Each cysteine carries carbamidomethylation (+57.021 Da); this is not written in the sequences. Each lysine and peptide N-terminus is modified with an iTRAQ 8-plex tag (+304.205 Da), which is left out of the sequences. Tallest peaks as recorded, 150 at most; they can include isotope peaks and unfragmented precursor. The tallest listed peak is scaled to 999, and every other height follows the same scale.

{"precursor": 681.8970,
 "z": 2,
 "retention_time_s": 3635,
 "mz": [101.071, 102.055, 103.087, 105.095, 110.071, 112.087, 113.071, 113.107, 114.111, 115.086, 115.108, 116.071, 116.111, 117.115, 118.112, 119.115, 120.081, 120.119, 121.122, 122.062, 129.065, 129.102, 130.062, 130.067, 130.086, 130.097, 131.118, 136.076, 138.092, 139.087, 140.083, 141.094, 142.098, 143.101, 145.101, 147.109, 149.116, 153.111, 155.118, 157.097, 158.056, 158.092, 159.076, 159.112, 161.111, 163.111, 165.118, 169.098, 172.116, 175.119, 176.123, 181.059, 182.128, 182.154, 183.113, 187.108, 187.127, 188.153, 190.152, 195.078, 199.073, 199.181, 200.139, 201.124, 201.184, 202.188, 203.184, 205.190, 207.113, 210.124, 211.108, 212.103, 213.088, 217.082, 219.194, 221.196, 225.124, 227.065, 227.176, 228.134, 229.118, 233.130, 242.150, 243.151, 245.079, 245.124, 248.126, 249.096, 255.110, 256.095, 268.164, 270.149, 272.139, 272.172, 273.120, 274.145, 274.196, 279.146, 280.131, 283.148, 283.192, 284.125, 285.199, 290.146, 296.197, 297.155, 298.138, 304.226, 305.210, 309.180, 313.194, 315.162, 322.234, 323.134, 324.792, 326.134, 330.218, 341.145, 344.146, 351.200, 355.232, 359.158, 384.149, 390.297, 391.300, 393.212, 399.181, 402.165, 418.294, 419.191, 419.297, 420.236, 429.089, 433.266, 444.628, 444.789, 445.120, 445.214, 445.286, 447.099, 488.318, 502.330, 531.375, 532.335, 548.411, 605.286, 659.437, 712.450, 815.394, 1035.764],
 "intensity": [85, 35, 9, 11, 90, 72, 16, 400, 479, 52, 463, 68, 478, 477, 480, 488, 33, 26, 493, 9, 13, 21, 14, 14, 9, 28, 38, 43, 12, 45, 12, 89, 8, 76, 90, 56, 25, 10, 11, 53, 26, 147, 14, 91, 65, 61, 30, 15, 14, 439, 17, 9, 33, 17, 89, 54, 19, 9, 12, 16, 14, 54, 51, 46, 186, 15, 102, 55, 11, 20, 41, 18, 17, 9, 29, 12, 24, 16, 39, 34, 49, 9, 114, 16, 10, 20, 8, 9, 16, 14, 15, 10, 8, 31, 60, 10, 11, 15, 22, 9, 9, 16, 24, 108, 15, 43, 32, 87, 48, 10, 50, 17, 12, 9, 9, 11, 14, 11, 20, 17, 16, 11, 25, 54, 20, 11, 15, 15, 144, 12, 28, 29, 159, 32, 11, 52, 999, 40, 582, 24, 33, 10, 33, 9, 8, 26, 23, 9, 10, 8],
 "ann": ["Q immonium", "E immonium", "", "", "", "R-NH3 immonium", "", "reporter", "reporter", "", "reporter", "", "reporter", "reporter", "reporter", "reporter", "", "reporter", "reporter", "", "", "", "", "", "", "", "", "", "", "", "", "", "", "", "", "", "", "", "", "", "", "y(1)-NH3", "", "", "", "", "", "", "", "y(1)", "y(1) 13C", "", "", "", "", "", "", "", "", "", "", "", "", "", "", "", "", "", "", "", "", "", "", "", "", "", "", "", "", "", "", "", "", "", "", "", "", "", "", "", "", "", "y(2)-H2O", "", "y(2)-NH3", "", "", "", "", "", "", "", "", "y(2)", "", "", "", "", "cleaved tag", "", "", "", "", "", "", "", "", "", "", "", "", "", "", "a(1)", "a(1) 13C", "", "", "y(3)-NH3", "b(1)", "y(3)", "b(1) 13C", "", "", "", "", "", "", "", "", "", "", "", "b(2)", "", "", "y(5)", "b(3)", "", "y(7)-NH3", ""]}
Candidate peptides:
#1 LLQVSVEDR | secure
Modifications: only the fixed ones | Monoisotopic mass: 1361.7821 Da | Explained intensity: 50% | Bond coverage: 7 of 8 | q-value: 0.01 | Precursor neutral mass: 1361.779 Da | Residues the ladder does not order: S5-V6

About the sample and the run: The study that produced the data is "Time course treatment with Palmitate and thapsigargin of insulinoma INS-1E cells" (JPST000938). The sample comes from Rattus rattus. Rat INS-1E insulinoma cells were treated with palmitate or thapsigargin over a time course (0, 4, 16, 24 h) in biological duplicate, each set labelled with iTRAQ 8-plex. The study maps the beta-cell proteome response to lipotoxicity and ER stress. Recorded for this sample: material: INS-1E insulinoma cells; strain: INS-1E. The proteins were cleaved with trypsin. Instrument: LTQ Orbitrap Velos, HCD.